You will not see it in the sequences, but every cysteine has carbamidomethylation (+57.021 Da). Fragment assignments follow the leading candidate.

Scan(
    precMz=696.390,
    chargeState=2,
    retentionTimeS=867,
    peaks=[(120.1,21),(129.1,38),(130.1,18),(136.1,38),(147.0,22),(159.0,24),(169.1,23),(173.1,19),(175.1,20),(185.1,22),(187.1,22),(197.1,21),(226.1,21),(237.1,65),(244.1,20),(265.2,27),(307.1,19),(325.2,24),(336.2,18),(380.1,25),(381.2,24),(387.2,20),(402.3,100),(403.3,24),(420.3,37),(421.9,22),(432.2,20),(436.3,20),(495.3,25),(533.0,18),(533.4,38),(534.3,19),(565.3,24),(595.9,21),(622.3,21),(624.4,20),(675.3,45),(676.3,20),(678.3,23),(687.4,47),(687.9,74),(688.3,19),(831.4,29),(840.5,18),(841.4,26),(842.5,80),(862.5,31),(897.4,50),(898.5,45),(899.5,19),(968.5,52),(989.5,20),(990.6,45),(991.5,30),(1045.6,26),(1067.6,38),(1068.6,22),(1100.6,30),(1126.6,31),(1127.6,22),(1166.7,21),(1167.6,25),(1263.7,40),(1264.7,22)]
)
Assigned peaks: y1 +K 147.0; y4 +PGT 402.3; y5 +Y 565.3; y7 +QF 840.5; y8 +G 897.4; y9 +A 968.5; y10 +V 1067.6; y11 +V 1166.7; y12 +P 1263.7; b2 +KP 226.1; b3 +V 325.2; b5 +VA 495.3; b9 990.6; y1-H2O 129.1; b11-H2O 1126.6; precursor-H2O++ 687.4; imm. F 120.1; imm. Y 136.1; y4 isotope 403.3; b9 isotope 991.5; y10 isotope 1068.6; y12 isotope 1264.7
Sequences that fit:
  KPVVAGQFYPGTK (99%)
Formula: C66H102N16O17
Theoretical neutral mass: 1390.7609 Da
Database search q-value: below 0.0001
Protein match: MEMO1 family protein Nmar_0215 (Nmar_0215, A9A2Y3)
Location: 4-16
Order taken from the database: Q7-F8, P10-T12

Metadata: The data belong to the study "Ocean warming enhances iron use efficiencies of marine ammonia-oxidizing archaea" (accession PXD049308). The specimen is from Nitrosopumilus maritimus SCM1. Conditions of this sample: strain: SCM1; material: whole cells; medium: trace metal clean medium with 1 mM ammonia. The proteins underwent trypsin digestion. Recorded on Orbitrap Fusion. Fragment tolerance: 0.5 m/z.